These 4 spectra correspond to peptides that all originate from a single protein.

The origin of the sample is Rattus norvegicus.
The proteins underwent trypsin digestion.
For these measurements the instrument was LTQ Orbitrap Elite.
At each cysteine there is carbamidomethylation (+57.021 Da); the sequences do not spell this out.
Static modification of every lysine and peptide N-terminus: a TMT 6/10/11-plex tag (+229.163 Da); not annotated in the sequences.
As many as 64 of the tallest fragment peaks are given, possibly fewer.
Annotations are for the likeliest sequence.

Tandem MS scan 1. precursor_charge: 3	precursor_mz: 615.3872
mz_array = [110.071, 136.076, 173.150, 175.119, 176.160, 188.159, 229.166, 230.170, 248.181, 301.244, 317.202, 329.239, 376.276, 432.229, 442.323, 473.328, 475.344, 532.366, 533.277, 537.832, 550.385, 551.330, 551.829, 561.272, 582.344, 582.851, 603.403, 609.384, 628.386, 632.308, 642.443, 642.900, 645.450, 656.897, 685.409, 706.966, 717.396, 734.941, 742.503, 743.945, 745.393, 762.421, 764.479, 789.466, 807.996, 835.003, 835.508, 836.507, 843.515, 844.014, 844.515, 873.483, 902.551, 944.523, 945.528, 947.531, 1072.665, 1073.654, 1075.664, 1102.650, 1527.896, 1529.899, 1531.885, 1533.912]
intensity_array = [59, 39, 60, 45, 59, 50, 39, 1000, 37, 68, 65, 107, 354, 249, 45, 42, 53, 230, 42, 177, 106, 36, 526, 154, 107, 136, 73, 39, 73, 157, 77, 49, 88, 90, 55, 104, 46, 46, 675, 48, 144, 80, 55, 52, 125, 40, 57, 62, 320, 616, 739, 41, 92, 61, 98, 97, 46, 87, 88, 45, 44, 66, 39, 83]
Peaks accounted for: 230.17 is tag ion; 317.20 is b1; 376.28 is y1; 432.23 is b2; 475.34 is y2; 532.37 is y3; 533.28 is a3; 550.39 is y6 2+; 551.83 is b6 2+; 561.27 is b3; 609.38 is precursor-H2O 3+; 632.31 is b4; 642.44 is y8 2+; 645.45 is y4; 656.90 is b8 2+; 685.41 is b9 2+; 706.97 is y9 2+; 717.40 is a5; 734.94 is b10 2+; 742.50 is y5; 745.39 is b5; 764.48 is y10 2+; 1102.65 is b6
Peptide: SDEALKPLGVK, probability 99%

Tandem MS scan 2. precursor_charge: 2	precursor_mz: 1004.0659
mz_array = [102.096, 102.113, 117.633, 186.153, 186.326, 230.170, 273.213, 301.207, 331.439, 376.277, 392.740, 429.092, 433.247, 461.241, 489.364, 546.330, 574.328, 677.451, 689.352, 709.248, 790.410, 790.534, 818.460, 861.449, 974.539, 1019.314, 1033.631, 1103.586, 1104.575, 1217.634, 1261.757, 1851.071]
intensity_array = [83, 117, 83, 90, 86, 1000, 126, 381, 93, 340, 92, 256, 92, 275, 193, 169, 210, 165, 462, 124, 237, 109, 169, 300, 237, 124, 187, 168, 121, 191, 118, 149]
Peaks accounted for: 230.17 is tag ion; 273.21 is a1; 301.21 is b1; 376.28 is y1; 433.25 is a2; 461.24 is b2; 489.36 is y2; 546.33 is a3; 574.33 is b3; 677.45 is y4; 689.35 is b4; 790.41 is b5; 790.53 is y5; 861.45 is b6; 974.54 is b7; 1033.63 is y7; 1103.59 is b8; 1217.63 is b9
Peptide: ACIDTALENLSTLK, probability 99%

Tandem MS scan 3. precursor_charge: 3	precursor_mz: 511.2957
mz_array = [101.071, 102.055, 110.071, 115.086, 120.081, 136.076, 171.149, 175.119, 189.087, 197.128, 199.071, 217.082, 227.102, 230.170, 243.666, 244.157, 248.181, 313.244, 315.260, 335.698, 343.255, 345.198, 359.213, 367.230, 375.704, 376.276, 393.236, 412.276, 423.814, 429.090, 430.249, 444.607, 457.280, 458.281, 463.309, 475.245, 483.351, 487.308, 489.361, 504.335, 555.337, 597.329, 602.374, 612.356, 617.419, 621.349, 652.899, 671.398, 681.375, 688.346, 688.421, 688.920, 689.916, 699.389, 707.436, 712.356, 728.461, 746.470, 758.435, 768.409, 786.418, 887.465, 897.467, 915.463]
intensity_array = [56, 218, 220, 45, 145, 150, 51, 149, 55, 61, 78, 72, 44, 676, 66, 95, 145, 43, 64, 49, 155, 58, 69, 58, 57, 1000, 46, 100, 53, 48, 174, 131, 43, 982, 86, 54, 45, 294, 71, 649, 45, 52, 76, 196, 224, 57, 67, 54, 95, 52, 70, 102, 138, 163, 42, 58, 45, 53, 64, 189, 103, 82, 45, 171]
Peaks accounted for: 101.07 is Imm-Q; 102.06 is Imm-E; 189.09 is int SE-CO; 199.07 is int SE-H2O; 217.08 is int SE; 230.17 is tag ion; 244.16 is y2-NH3 2+; 315.26 is a1; 343.26 is b1; 376.28 is y1; 458.28 is b2; 487.31 is y2-NH3; 504.34 is y2; 555.34 is b3; 612.36 is b4; 617.42 is y3; 671.40 is a5; 681.38 is b5-H2O; 699.39 is b5; 768.41 is b6-H2O; 786.42 is b6; 887.47 is a7; 915.46 is b7
Peptide: LDPGSSELQK, probability 99%

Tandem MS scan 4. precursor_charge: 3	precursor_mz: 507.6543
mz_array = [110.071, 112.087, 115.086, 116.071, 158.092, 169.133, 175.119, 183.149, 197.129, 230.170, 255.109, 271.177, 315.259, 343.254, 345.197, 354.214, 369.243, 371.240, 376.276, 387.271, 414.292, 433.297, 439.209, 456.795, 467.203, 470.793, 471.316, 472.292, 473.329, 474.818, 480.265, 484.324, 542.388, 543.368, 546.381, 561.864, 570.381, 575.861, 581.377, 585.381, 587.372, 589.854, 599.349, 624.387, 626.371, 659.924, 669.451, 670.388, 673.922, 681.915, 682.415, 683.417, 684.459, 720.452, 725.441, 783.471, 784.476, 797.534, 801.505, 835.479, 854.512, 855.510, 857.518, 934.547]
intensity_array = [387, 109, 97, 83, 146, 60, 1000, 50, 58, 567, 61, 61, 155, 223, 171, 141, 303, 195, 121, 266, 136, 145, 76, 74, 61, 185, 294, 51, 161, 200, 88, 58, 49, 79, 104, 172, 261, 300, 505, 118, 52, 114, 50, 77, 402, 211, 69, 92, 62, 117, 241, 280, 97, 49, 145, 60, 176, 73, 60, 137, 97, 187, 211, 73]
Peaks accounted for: 112.09 is Imm-R-NH3; 158.09 is y1-NH3; 169.13 is int PV-CO; 175.12 is y1; 197.13 is int PV; 230.17 is tag ion; 315.26 is a1; 343.25 is b1; 354.21 is y3-NH3; 369.24 is y6 2+; 371.24 is y3; 470.79 is b6 2+; 471.32 is b2; 484.32 is y4; 542.39 is a3; 570.38 is b3; 575.86 is b8 2+; 581.38 is y5; 589.85 is y10 2+; 624.39 is b9 2+; 669.45 is b4; 673.92 is b10 2+; 720.45 is y6-NH3; 784.48 is b5; 835.48 is y7-NH3; 934.55 is y8-NH3
Peptide: LQVVDRPLPVR, probability 99%

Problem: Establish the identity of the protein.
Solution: Fatty acid synthase (Fasn, P12785).